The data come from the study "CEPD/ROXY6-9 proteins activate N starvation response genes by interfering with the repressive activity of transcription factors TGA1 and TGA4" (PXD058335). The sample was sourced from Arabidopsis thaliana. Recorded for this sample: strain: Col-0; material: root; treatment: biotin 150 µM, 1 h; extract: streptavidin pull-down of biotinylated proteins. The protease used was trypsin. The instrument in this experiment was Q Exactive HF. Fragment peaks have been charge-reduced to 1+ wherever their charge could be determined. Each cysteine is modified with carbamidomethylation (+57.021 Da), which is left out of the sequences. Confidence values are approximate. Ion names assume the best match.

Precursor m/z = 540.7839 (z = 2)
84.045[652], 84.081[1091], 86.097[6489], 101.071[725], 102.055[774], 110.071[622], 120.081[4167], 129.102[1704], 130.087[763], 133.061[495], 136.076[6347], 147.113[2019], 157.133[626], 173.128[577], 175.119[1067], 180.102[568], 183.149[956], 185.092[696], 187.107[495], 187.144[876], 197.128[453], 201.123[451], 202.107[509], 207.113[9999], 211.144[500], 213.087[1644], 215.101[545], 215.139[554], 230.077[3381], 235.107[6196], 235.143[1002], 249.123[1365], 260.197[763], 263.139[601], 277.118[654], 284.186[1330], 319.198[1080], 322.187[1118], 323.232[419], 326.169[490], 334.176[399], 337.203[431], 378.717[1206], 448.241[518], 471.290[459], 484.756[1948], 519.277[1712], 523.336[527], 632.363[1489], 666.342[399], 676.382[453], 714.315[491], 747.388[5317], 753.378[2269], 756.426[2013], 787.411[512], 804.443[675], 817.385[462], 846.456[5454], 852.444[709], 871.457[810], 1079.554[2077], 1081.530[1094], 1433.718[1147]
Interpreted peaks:
immonium E-H2O: 84.045
immonium K-NH3: 84.081
immonium L/I: 86.097
immonium E: 102.055
y1-H2O+: 129.102
y1-NH3+: 130.087
immonium Y: 136.076
y1+: 147.113
internal-VD-CO: 187.107
y2-NH3+: 201.123
a2+: 207.113
internal-VD: 215.101
b2+: 235.107
internal-YV-CO: 235.143
internal-YV: 263.139
y3+: 319.198
b3+: 334.176
y4+: 448.241
y5+: 519.277
y6+: 632.363
y7+: 747.388
y8+: 846.456
Rank 1: AYVDIAETAK [confident, 99%]
PTMs: none | Theoretical neutral mass: 1079.5499 Da | Precursor mass error: +3.1 ppm | Matched intensity: 57% | Cleavages seen: 7 of 9 | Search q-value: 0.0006